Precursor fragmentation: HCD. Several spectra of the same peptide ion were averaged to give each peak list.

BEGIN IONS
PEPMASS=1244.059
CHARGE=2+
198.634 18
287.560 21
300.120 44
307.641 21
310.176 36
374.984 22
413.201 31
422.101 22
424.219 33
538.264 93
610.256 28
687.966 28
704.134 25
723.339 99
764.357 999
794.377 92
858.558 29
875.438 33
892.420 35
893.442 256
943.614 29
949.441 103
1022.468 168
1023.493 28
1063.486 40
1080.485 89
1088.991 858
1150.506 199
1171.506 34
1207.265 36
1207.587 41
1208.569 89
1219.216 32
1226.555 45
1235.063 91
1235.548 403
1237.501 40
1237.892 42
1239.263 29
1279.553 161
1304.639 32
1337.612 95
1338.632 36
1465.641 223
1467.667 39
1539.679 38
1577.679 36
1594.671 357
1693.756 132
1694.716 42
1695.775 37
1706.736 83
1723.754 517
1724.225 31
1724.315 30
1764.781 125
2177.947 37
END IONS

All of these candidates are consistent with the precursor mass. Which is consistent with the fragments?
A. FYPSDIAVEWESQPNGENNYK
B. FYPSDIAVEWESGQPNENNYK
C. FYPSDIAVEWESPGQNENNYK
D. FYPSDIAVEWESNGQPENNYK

Choice D (FYPSDIAVEWESNGQPENNYK). For the b and y ions, the match counts are 19 for A, 20 for B, 20 for C and 23 for D.

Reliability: high
Ion assignments: 300.120 = internal PSD; 310.176 = y2; 413.201 = internal PSDI; 424.219 = y3; 538.264 = y4; 610.256 = b5; 723.339 = b6; 764.357 = y6; 794.377 = b7; 875.438 = b8-H2O; 892.420 = y7; 893.442 = b8; 949.441 = y8; 1022.468 = b9; 1063.486 = y9; 1080.485 = y19-NH3++; 1088.991 = y19++; 1150.506 = y10; 1208.569 = b10; 1235.063 = precursor-H2O++; 1235.548 = precursor-NH3++; 1279.553 = y11; 1337.612 = b11; 1338.632 = b11 isotope; 1465.641 = y12; 1577.679 = b14-H2O; 1594.671 = y13; 1693.756 = y14; 1695.775 = a15; 1706.736 = b15-NH3; 1723.754 = b15; 1764.781 = y15; 2177.947 = b19